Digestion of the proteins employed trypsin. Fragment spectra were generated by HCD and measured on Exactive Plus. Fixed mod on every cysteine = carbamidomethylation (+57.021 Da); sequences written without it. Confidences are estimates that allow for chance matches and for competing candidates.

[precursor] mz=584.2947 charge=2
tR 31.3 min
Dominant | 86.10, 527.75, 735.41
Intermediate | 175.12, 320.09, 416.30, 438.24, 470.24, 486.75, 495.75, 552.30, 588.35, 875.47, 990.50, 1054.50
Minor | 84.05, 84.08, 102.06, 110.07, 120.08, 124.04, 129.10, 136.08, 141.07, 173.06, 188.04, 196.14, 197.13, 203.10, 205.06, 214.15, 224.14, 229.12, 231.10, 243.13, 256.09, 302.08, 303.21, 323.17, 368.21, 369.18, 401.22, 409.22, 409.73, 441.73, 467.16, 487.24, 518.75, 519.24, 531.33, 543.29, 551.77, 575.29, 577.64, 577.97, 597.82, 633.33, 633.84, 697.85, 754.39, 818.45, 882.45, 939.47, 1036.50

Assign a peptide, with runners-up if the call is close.
IN[Deamidated]GM[Oxidation]FGDIKR
Estimated confidence: 99%

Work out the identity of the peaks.
y1 +R = 175.12, y2 +K = 303.21, y3 +I = 416.30, y4 +D = 531.33, y5 +G = 588.35, y6 +F = 735.41, y6++ = 368.21, y7 +M[Oxidation] = 882.45, y7++ = 441.73, y8 +G = 939.47, y8++ = 470.24, y9 +N[Deamidated] = 1054.50, y9++ = 527.75, b2 +IN[Deamidated] = 229.12, y7-CH4SO = 818.45, y7-CH4SO++ = 409.73, y8-CH4SO = 875.47, y8-CH4SO++ = 438.24, y9-CH4SO = 990.50, y9-H2O = 1036.50, y9-CH4SO++ = 495.75, y9-H2O++ = 518.75, y9-NH3++ = 519.24, b4-CH4SO = 369.18, precursor-CH4SO++ = 552.30, precursor-H2O++ = 575.29, internal N[Deamidated]G = 173.06, internal GM[Oxidation] = 205.06, internal N[Deamidated]GM[Oxidation] = 320.09, internal N[Deamidated]GM[Oxidation]F = 467.16, imm. K-NH3 = 84.08, imm. L/I = 86.10, imm. F = 120.08